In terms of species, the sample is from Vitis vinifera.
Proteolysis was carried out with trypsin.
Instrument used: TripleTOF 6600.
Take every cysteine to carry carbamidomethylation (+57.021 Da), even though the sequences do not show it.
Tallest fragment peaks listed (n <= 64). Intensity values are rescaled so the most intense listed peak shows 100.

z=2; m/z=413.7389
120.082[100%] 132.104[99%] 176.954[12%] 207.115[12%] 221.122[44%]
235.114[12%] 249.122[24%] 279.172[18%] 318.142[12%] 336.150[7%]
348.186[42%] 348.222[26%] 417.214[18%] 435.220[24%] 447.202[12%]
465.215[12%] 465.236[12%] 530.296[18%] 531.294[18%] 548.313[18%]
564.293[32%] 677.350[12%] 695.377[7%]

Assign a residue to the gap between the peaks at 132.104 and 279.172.
The gap equals 147.068 and corresponds to phenylalanine (F), which has a residue mass of 147.068.

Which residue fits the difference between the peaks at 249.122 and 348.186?
The spacing of 99.064 matches valine (V), whose residue mass is 99.068.

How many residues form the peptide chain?
Length: 7 residues.

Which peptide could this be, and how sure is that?
TFVISFL (high)

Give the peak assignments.
| m/z | ion |
|---|---|
| 120.082 | imm(F) |
| 132.104 | y1 |
| 221.122 | a2 |
| 348.186 | b3 |
| 249.122 | b2 |
| 279.172 | y2 |
| 530.296 | b5-H2O |
| 548.313 | b5 |
| 677.350 | b6-H2O |
| 695.377 | b6 |

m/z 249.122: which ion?
That peak, m/z 249.122, is b2: the first 2 residues (TF), charge 1+.

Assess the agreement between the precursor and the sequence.
m/z calculated: 413.7391. Resulting error: -0.5 ppm.

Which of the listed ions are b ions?
b2, b3, b5 and b6.

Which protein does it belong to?
Alpha-mannosidase (VitviT2T_025595, A0ABY9DJC9), residues 1003 to 1009; the same sequence is also encoded elsewhere (other genes: 6).